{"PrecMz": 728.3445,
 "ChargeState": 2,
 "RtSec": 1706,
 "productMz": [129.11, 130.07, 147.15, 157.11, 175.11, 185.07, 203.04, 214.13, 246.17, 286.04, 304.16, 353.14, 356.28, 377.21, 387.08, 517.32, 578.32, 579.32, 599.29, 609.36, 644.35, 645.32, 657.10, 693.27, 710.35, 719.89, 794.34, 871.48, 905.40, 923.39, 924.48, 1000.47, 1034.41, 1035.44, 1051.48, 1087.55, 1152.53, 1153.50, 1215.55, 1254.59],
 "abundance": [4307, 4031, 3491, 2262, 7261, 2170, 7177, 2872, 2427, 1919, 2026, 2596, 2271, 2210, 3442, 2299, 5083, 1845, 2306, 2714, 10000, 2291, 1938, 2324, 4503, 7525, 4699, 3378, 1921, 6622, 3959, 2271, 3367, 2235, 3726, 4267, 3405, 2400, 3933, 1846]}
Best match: MATTQETDGFQVK (near certain)
Theoretical neutral mass: 1454.6711 Da
Precursor mass error: +2.3 ppm
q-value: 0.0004
Ion assignments: b6-H2O at 644.35, a2 at 175.11, b2 at 203.04, y8 at 923.39, y5 at 578.32, y7 at 794.34, y1-H2O at 129.11, y8 M+1 at 924.48, y9 at 1051.48, y1 at 147.15, b4-H2O at 387.08, y10 at 1152.53, y2 at 246.17, y10 M+1 at 1153.50, y6 at 693.27, y9-H2O++ at 517.32, b6-H2O M+1 at 645.32, y3-H2O at 356.28, a4 at 377.21, b2-H2O at 185.07, b3 at 304.16, y8-H2O at 905.40, b3-H2O at 286.04, y5 M+1 at 579.32

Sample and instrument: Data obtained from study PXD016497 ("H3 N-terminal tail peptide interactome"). Biological source: Xenopus laevis. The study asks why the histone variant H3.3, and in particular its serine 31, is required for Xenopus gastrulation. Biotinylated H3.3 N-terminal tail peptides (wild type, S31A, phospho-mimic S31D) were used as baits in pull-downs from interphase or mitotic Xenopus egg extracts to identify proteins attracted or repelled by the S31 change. Sample details: material: egg extract; extract: biotinylated H3.3 N-terminal tail peptide pull-down, streptavidin beads. Digest: trypsin. MS2 spectra: HCD, acquired on Orbitrap Fusion. Fragment m/z values are accurate only to about 0.5.